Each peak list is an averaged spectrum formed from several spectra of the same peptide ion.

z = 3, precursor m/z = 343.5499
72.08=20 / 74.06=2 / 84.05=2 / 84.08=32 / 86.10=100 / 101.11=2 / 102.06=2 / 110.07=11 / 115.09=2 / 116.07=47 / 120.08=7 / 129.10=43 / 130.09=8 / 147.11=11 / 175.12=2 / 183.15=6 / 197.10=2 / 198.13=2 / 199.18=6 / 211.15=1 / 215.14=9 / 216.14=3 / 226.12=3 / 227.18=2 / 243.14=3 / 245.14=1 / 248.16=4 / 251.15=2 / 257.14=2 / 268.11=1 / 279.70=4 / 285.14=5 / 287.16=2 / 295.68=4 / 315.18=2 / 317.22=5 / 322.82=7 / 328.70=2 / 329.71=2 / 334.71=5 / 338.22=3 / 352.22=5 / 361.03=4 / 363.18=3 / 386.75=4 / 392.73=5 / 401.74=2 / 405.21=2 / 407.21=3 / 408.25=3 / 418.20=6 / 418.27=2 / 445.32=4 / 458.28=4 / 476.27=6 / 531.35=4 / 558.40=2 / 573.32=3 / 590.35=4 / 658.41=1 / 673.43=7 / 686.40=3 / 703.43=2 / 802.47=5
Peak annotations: y1 +K (147.11) | y1++ (74.06) | y3 +GI (317.22) | y4 +K (445.32) | y5 +I (558.40) | y5++ (279.70) | y6 +D (673.43) | y7 +E (802.47) | y7++ (401.74) | y8++ +L (458.28) | b2 +IL (227.18) | y1-H2O (129.10) | y1-NH3 (130.09) | y7-H2O++ (392.73) | a2 (199.18) | Imm-E-H2O (84.05) | Imm-K-NH3 (84.08) | Imm-L/I (86.10) | Imm-K (101.11) | Imm-E (102.06)
Peptide call: ILEDIKGIK
Chance of being right: 99%
Next best: none
Chemical formula: C47H85N11O14; Explained intensity: 54%; Bonds covered: 7 of 8; Residues the ladder does not order: G7-I8

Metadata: Sample organism: Escherichia coli. Ion dissociation was performed by HCD.